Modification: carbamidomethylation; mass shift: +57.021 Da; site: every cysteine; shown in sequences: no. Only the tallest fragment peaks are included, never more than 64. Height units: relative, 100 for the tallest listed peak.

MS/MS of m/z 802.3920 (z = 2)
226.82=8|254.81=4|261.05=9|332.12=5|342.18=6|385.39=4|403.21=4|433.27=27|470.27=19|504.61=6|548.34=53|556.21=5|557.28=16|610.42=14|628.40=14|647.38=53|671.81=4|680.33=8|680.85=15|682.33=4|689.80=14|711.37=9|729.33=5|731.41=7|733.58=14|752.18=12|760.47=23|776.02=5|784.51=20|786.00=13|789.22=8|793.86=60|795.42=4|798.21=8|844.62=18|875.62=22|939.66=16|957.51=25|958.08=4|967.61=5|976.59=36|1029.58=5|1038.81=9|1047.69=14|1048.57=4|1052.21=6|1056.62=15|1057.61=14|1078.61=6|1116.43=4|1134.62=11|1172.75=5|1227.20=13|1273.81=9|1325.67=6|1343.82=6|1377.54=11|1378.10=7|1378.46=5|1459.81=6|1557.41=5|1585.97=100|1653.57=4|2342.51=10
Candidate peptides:
  LLDQSATDIVDTANK (0.99)
Modified residues: none | Chemical formula: C67H114N18O27 | Calculated monoisotopic mass: 1602.8101 Da | Share of listed intensity explained: 59% | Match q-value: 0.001 | Protein match: Small ribosomal subunit protein uS10 (rpsJ, A0A975BH77) | Residues: 17-31 | Taxon: Desulfonema magnum | Observed mass: 1602.769 Da
Fragment annotation:
- 261.05: y2
- 332.12: y3
- 433.27: y4
- 548.34: y5
- 647.38: y6
- 760.47: y7
- 875.62: y8
- 976.59: y9
- 1047.69: y10
- 1134.62: y11
- 1377.54: y13
- 689.80: y13 2+
- 342.18: b3
- 470.27: b4
- 557.28: b5
- 628.40: b6
- 729.33: b7
- 844.62: b8
- 957.51: b9
- 1056.62: b10
- 1343.82: b13
- 1029.58: y10-H2O
- 680.33: y13-H2O 2+
- 610.42: b6-H2O
- 711.37: b7-H2O
- 939.66: b9-H2O
- 1325.67: b13-H2O
- 793.86: precursor-H2O 2+
- 1048.57: y10 isotope

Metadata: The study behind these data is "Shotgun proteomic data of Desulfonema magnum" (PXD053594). Source species: Desulfonema magnum str. Montpellier. Recorded for this sample: material: cells; medium: succinate; extract: whole-cell lysate, in-solution tryptic digest (shotgun). The protease here was trypsin. Measurements were performed with Bruker Daltonics amaZon series as the instrument. Fragments were measured at unit resolution, so match them within 0.5 m/z.